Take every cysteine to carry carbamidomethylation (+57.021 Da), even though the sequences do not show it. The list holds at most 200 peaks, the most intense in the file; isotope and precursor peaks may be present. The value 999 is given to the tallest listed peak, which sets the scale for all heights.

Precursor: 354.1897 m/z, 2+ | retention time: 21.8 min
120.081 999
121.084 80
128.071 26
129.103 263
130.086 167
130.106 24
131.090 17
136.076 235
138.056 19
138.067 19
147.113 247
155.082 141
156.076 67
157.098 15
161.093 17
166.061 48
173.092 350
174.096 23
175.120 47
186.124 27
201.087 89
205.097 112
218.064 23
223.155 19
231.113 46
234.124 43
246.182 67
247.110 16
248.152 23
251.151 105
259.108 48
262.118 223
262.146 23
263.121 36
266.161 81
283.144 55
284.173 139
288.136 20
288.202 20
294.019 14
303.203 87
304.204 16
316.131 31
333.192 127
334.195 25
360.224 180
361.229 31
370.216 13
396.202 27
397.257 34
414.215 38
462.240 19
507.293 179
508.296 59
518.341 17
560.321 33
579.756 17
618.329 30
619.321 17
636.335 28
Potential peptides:
#1 AEFGGVK (99%)
Molecular formula: C32H50N8O10 | Calculated monoisotopic mass: 706.3650 Da | Error: -0.2 ppm | Share of listed intensity explained: 66% | Bond coverage: 6 of 6 | Source protein: Phosphate acetyltransferase (pta, B4EZE0) | Protein positions: 155-161 | Protein's organism: Proteus mirabilis | Measured neutral mass: 706.365 Da
Assignments:
120.08: imm. F
121.08: imm. F 13C
129.10: y1-H2O
130.09: y1-NH3
130.11: y1-H2O 13C
131.09: y1-NH3 13C
147.11: y1
157.10: internal GV
173.09: a2
174.10: a2 13C
201.09: b2
205.10: internal FG
246.18: y2
262.12: internal FGG
263.12: internal FGG 13C
303.20: y3
304.20: y3 13C
360.22: y4
361.23: y4 13C
507.29: y5
508.30: y5 13C
618.33: y6-H2O
636.34: y6

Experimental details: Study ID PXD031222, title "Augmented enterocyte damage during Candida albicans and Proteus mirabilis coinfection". Species listed for the study: Candida albicans and Proteus mirabilis HI4320. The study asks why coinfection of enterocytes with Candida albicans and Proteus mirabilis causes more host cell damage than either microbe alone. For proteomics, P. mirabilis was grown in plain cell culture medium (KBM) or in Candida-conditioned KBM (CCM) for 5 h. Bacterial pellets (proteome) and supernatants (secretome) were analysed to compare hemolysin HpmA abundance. Conditions of this sample: strain: HI4320; medium: KBM cell culture medium; treatment: none (unconditioned medium); time: 5 h. Cleaved with trypsin. The experiment used Q Exactive HF as its mass spectrometer.